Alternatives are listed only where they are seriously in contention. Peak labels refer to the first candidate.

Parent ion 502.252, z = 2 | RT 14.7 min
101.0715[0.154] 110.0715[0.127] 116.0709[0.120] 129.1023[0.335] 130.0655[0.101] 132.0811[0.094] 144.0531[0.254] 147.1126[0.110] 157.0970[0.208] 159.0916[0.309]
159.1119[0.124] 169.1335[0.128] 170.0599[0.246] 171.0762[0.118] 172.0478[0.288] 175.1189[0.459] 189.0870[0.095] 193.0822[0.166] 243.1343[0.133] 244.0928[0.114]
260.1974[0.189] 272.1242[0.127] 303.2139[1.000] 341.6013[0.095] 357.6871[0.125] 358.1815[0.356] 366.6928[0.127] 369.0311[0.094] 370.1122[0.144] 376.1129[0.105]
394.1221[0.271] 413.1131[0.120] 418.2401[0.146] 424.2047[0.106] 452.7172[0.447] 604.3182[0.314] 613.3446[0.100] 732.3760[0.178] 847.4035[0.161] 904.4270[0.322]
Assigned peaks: {"y1": 175.1189, "y2": 303.2139, "y3": 418.2401, "y4": 604.3182, "y5": 732.3760, "y5²⁺": 366.6928, "y6": 847.4035, "y6²⁺": 424.2047, "y7": 904.4270, "y7²⁺": 452.7172, "b2": 157.0970, "b3": 272.1242, "y5-H2O²⁺": 357.6871, "y5-NH3²⁺": 358.1815, "a2": 129.1023, "int. DQ": 244.0928, "imm(Q)": 101.0715, "imm(W)": 159.0916}
Top candidate: VGDQWDKR
Probability correct: 99%
Lower-ranked matches: none close
PTMs: none; Chemical formula: C43H66N14O14; Calculated mass: 1002.4883 Da; Share of listed intensity explained: 61%; Bond coverage: 7 of 7; Precursor neutral mass: 1002.489 Da

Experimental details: The sample is from Salmo salar. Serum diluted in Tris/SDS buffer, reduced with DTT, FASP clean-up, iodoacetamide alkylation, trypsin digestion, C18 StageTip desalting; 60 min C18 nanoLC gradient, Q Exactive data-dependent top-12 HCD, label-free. The peptides result from digestion with trypsin. Spectra from Q Exactive, fragmentation method HCD.